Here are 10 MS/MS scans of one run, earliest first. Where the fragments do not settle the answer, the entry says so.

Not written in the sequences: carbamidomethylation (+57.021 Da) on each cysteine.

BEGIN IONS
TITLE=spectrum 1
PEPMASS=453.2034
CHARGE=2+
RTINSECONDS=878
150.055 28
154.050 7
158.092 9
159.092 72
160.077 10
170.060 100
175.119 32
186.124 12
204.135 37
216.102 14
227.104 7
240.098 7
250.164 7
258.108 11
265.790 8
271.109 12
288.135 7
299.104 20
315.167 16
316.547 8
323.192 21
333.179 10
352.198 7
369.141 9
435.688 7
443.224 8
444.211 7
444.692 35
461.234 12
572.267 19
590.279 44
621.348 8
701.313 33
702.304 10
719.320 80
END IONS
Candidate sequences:
1. WEEQEGK: 99%
PTMs: none | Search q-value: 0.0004 | Species: Aquifex aeolicus | Stretches of unproven order: G6-K7
Identified fragments: 204.14 y2 +GK; 333.18 y3 +E; 461.23 y4 +Q; 590.28 y5 +E; 719.32 y6 +E; 186.12 y2-H2O; 315.17 y3-H2O; 443.22 y4-H2O; 444.21 y4-NH3; 572.27 y5-H2O; 701.31 y6-H2O; 702.30 y6-NH3; 288.14 a2; 444.69 precursor-NH3 2+; 240.10 int. EQ-H2O; 258.11 int. EQ; 159.09 imm W

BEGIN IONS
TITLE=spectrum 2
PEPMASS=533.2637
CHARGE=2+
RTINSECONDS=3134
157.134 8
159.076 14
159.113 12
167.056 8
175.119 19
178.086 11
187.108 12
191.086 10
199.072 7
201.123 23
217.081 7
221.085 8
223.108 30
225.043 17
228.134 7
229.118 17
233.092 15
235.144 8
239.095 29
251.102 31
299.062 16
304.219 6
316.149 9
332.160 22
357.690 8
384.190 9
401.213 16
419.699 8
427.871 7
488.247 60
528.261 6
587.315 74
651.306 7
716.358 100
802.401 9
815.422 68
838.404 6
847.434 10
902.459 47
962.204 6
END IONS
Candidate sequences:
1. YSVEVSPER: 99%
PTMs: none | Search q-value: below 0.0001 | Species: Aquifex aeolicus | Stretches of unproven order: P7-E8
Identified fragments: 175.12 y1 +R; 401.21 y3 +PE; 488.25 y4 +S; 587.32 y5 +V; 716.36 y6 +E; 815.42 y7 +V; 902.46 y8 +S; 251.10 b2 +YS; 384.19 y3-NH3; 233.09 b2-H2O; 332.16 b3-H2O; 223.11 a2; 159.11 int. SV-CO; 187.11 int. SV; 201.12 int. VE-CO; 229.12 int. VE; 316.15 int. SVE

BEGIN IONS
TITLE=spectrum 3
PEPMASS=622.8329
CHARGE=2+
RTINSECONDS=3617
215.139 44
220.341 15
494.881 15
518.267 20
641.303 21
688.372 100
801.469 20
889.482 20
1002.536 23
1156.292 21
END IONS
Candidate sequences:
1. EINSIGITNQR: 90%
PTMs: none | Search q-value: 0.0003 | Species: Aquifex aeolicus | Stretches of unproven order: E1-I2, N3-S4, G6-I7, T8-R11
Identified fragments: 518.27 y4; 688.37 y6 +GI; 801.47 y7 +I; 1002.54 y9 +NS; 215.14 a2

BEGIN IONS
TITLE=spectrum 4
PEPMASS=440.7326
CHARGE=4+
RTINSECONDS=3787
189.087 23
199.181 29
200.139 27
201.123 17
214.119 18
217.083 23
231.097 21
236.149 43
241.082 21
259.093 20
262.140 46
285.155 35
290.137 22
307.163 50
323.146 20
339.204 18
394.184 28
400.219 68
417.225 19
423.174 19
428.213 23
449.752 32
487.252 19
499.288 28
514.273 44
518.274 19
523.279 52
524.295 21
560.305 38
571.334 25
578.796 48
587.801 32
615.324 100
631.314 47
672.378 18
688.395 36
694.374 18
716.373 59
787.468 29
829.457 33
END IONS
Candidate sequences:
1. VKGDVSEEEVKNALDK: 99%
PTMs: none | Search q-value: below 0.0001 | Species: Aquifex aeolicus | Stretches of unproven order: V1-D4, N12-L14, D15-K16
Identified fragments: 262.14 y2 +DK; 560.31 y5 +NAL; 688.40 y6 +K; 787.47 y7 +V; 523.28 y9 2+ +EE; 587.80 y10 2+ +E; 631.31 y11 2+ +S; 400.22 b4; 499.29 b5 +V; 449.75 y8-H2O 2+; 514.27 y9-H2O 2+; 578.80 y10-H2O 2+; 189.09 int. SE-CO; 217.08 int. SE; 231.10 int. EE-CO; 241.08 int. EE-H2O; 259.09 int. EE

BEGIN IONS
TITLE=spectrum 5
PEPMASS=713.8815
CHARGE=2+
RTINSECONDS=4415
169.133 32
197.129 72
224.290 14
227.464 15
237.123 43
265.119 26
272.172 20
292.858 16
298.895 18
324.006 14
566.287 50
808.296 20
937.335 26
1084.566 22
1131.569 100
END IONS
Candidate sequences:
1. VPVPEWSEEVKK: 60%
Identified fragments: 1131.57 y9; 566.29 y9 2+; 197.13 b2 +VP; 169.13 a2

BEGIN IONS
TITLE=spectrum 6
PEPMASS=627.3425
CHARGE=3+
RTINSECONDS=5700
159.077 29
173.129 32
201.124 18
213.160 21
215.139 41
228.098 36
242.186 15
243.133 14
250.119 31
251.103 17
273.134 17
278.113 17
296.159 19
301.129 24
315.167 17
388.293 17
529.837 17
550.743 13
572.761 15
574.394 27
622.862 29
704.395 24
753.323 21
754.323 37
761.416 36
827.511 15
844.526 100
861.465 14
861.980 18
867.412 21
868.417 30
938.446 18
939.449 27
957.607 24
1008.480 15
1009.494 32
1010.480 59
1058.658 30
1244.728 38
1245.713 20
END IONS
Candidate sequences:
1. ASSLNYGETIGNVSVLKK: 99%
PTMs: none | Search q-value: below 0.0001 | Species: Aquifex aeolicus | Stretches of unproven order: A1-S2, S3-L4, G7-E8, G11-V13, S14-V15, L16-K18
Identified fragments: 388.29 y3 +LKK; 574.39 y5 +SV; 844.53 y8 +GNV; 957.61 y9 +I; 1058.66 y10 +T; 529.84 y10 2+; 1244.73 y12 +GE; 622.86 y12 2+; 704.40 y13 2+ +Y; 761.42 y14 2+ +N; 861.47 y16 2+ +SL; 159.08 b2 +AS; 827.51 y8-NH3; 228.10 b3-H2O; 173.13 int. SL-CO; 201.12 int. SL; 213.16 int. VL; 215.14 int. TI; 242.19 int. LK; 250.12 int. NY-CO; 278.11 int. NY; 315.17 int. SLN

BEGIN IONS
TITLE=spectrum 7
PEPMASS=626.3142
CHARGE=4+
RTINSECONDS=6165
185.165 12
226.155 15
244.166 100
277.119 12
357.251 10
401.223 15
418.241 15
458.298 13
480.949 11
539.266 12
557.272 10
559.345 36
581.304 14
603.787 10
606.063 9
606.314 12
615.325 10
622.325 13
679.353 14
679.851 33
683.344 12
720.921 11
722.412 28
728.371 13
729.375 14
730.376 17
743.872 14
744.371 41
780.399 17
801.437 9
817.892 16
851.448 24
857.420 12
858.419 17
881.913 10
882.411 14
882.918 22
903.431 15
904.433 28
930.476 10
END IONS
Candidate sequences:
1. QGIFEPHRLPAEEM[Oxidation]EYTTLPK: 90%
PTMs: oxidation on M14 | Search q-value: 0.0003 | Species: Aquifex aeolicus | Stretches of unproven order: Q1-M14, P20-K21
Identified fragments: 244.17 y2 +PK; 357.25 y3 +L; 458.30 y4 +T; 559.35 y5 +T; 722.41 y6 +Y; 851.45 y7 +E; 226.16 y2-H2O; 557.27 b5-H2O; 615.33 b11-NH3 2+; 679.35 b12-H2O 2+; 679.85 b12-NH3 2+; 743.87 b13-H2O 2+; 744.37 b13-NH3 2+; 817.89 b14-NH3 2+; 881.91 b15-H2O 2+; 882.41 b15-NH3 2+; 277.12 int. FE; 882.92 b15-NH3 2+ iso1

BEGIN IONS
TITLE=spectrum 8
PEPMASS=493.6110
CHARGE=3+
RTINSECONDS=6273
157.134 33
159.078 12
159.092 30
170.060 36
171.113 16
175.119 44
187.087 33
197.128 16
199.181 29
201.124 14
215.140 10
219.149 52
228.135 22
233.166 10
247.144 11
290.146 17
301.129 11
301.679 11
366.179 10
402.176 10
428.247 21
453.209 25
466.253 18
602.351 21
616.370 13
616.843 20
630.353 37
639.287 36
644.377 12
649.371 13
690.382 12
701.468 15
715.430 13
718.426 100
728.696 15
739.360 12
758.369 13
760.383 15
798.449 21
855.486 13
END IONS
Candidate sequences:
1. VFLTYHPAYVLR: 90%
PTMs: none | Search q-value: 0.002 | Species: Aquifex aeolicus | Stretches of unproven order: L3-Y5, P7-L11
Identified fragments: 175.12 y1 +R; 718.43 y6; 855.49 y7 +H; 428.25 y7 2+; 616.84 y10 2+ +LTY; 690.38 y11 2+ +F; 247.14 b2 +VF; 219.15 a2; 402.18 int. TYH

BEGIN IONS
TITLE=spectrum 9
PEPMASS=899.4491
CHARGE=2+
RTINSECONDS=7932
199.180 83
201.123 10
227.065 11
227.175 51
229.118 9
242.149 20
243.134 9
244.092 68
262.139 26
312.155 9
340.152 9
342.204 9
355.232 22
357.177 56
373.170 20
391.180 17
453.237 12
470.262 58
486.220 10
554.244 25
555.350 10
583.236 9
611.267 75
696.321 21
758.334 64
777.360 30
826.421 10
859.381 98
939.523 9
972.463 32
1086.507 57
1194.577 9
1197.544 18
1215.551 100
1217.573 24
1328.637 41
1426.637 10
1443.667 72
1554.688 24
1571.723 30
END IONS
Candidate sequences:
1. ILQDIENLTFGYEDK: 99%
PTMs: none | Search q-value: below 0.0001 | Species: Aquifex aeolicus | Stretches of unproven order: D14-K15
Identified fragments: 262.14 y2 +DK; 391.18 y3 +E; 554.24 y4 +Y; 611.27 y5 +G; 758.33 y6 +F; 859.38 y7 +T; 972.46 y8 +L; 1086.51 y9 +N; 1215.55 y10 +E; 1328.64 y11 +I; 1443.67 y12 +D; 1571.72 y13 +Q; 227.18 b2 +IL; 355.23 b3 +Q; 470.26 b4 +D; 826.42 b7 +IEN; 939.52 b8 +L; 373.17 y3-H2O; 1197.54 y10-H2O; 1426.64 y12-NH3; 1554.69 y13-NH3; 777.36 y13-H2O 2+; 453.24 b4-NH3; 199.18 a2; 201.12 int. DI-CO; 229.12 int. DI; 242.15 int. LQ; 243.13 int. IE; 244.09 int. QD; 357.18 int. LQD; 486.22 int. QDIE

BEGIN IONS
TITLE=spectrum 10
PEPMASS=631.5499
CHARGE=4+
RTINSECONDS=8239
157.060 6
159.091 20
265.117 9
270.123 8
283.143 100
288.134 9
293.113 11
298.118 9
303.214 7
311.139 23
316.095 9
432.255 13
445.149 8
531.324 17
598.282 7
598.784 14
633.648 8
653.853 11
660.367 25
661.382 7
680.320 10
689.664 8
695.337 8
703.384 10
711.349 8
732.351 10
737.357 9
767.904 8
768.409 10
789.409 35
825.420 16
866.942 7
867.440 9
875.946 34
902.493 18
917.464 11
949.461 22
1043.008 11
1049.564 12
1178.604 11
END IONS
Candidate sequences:
1. FYEWM[Oxidation]TDEVKEFLEEVERK: 99%
PTMs: oxidation on M5 | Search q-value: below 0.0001 | Species: Aquifex aeolicus | Stretches of unproven order: F1-Y2, R18-K19
Identified fragments: 303.21 y2 +RK; 432.26 y3 +E; 531.32 y4 +V; 660.37 y5 +E; 789.41 y6 +E; 902.49 y7 +L; 1049.56 y8 +F; 1178.60 y9 +E; 653.85 y10 2+ +K; 703.38 y11 2+ +V; 767.90 y12 2+ +E; 825.42 y13 2+ +D; 875.95 y14 2+ +T; 949.46 y15 2+ +M[Oxidation]; 695.34 y16 3+ +W; 311.14 b2 +FY; 866.94 y14-H2O 2+; 867.44 y14-NH3 2+; 917.46 y15-CH4SO 2+; 283.14 a2; 265.12 int. YE-CO; 293.11 int. YE; 159.09 imm W; 768.41 y12 2+ iso1

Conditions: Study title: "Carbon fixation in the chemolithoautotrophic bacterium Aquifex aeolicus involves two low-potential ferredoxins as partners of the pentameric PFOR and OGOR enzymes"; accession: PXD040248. This one is from Aquifex aeolicus. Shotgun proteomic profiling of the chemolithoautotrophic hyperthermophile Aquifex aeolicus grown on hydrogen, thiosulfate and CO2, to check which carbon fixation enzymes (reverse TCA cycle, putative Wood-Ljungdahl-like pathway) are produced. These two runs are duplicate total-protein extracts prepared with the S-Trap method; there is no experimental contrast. Conditions of this sample: strain: VF5; material: cells; medium: SME mineral medium with H2/CO2 and thiosulfate; time: late exponential phase; extract: soluble fraction. The protein sample was treated with trypsin for digestion. Data were collected with HCD fragmentation on Q Exactive.